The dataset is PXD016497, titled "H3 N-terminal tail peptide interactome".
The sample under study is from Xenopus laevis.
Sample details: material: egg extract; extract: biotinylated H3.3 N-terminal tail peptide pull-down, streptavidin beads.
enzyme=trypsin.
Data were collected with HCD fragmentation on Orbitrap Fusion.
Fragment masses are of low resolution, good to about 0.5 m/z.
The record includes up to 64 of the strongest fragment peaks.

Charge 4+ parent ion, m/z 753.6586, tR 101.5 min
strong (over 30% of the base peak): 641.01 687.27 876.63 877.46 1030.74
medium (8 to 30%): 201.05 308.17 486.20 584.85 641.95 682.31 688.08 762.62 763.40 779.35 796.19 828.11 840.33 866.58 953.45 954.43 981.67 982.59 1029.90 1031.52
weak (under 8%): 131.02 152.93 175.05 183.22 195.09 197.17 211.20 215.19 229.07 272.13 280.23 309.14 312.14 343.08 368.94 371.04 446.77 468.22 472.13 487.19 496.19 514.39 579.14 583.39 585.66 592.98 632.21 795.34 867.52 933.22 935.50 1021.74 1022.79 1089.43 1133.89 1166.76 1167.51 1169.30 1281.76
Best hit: ASPSSVDPVIPPIPMNEPPPGFRDILLR
Confidence in the match: fairly confident
Competing matches: none close
Formula: C137H219N35O39S; Monoisotopic mass: 3010.5950 Da; Mass error: +3.4 ppm; Share of listed intensity explained: 56%; Cleavages seen: 12 of 27; Source protein: Pyruvate carboxylase (pc.L, A0A974D4L2); Location: 520-547; Species: Xenopus laevis
Identified fragments: 175.05 is y1 +R, 201.05 is y3 2+ +LL, 514.39 is y4 +I, 641.01 is y11 2+, 762.62 is y13 2+ +NE, 828.11 is y14 2+ +M, 876.63 is y15 2+ +P, 584.85 is y15 3+, 933.22 is y16 2+ +I, 981.67 is y17 2+ +P, 1029.90 is y18 2+ +P, 687.27 is y18 3+, 343.08 is b4, 840.33 is b9, 953.45 is b10 +I, 866.58 is b17 2+, 1166.76 is y10-NH3, 935.50 is b10-H2O, 131.02 is a2, 954.43 is b10 iso1